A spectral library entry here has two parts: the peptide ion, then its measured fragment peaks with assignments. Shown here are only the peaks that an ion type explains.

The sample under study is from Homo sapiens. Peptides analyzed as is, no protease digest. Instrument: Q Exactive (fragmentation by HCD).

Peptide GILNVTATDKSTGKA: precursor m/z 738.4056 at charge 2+
143.118	44	a2
171.112	54	b2
173.092	6	internal TA
186.124	28	internal GK
200.140	7	y2-H2O
201.123	8	y2-NH3
214.119	8	internal NV
218.150	6	y2
228.134	44	internal LN
244.130	7	internal DK
275.170	11	y3
284.196	24	b3
327.202	7	internal LNV
398.240	25	b4
463.251	18	y5
469.311	12	a5
480.282	11	b5-NH3
490.259	8	y10(2+)
497.311	10	b5
539.788	9	y11(2+)
591.344	23	y6
596.809	19	y12(2+)
644.839	7	y13-NH3(2+)
653.353	24	y13(2+)
706.370	21	y7
729.883	9	precursor-NH3(2+)
789.400	11	y8-H2O
807.418	24	y8
878.454	42	y9
979.504	100	y10
1078.581	28	y11
1192.622	26	y12
1305.686	9	y13
Probability correct: 0.99

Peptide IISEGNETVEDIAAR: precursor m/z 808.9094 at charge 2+
175.118	24	y1
183.112	7	internal IS-H2O
189.086	19	internal SE-CO
199.180	100	a2
201.122	18	internal IS
213.088	7	internal ET-H2O
217.081	19	internal SE
227.175	51	b2
231.096	7	internal ET
244.093	9	internal NE
246.156	12	y2
296.196	12	b3-H2O
314.207	13	b3
317.192	24	y3
430.275	35	y4
545.301	24	y5
579.277	8	y11-NH3(2+)
674.343	39	y6
773.414	36	y7
874.460	61	y8
985.499	10	y9-H2O
1003.503	29	y9
1117.533	16	y10
1174.573	62	y11
1303.608	14	y12
1390.638	93	y13
Probability correct: 0.99

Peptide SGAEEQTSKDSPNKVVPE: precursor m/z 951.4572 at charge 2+
145.060	5	b2
197.129	2	internal VP
201.086	5	internal AE
212.102	3	internal PN
216.098	11	b3
241.080	2	internal EE-H2O
245.113	100	y2
258.108	4	internal EQ
259.091	3	internal EE
299.137	2	internal SPN
317.145	3	a4
327.130	6	b4-H2O
327.239	2	internal KVV
340.198	8	internal PNK
344.181	13	y3
345.141	8	b4
369.139	2	internal EEQ-H2O
387.150	3	internal EEQ
427.229	3	internal SPNK
439.267	3	internal PNKV
456.171	6	b5-H2O
474.181	10	b5
538.336	9	internal PNKVV
584.235	2	b6-H2O
585.219	2	b6-NH3
602.244	7	b6
666.291	2	b13(2+)
685.274	3	b7-H2O
703.293	6	b7
721.332	3	b14-H2O(2+)
721.837	5	b14-NH3(2+)
730.334	9	b14(2+)
770.865	20	b15-H2O(2+)
772.313	2	b8-H2O
779.868	40	b15(2+)
782.443	2	y7
820.400	8	b16-H2O(2+)
820.895	11	b16-NH3(2+)
829.403	49	b16(2+)
869.473	3	y8
877.935	2	b17(2+)
918.410	3	b9
1015.436	3	b10-H2O
1033.441	15	b10
1102.475	2	b11-H2O
1103.439	2	b11-NH3
1112.598	2	y10
1120.473	13	b11
1199.639	3	y11
1300.651	2	y12
1331.570	6	b13
1459.672	3	b14
1540.722	8	b15-H2O
1558.719	7	b15
1639.777	2	b16-H2O
1640.776	2	b16-NH3
1657.806	31	b16
Probability correct: 0.99

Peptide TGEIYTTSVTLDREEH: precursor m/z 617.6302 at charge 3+
131.082	27	a2
136.076	47	immonium Y
156.077	52	y1
159.077	85	b2
260.123	9	a3
267.108	12	y2-H2O
270.108	14	b3-H2O
288.119	100	b3
401.204	8	b4
543.266	8	y9(2+)
570.267	18	y4
593.791	16	y10(2+)
644.319	21	y11(2+)
725.845	22	y12(2+)
798.377	19	y6
899.418	60	y7
998.493	18	y8
1085.519	28	y9
1186.577	21	y10
1287.609	15	y11
Probability correct: 0.99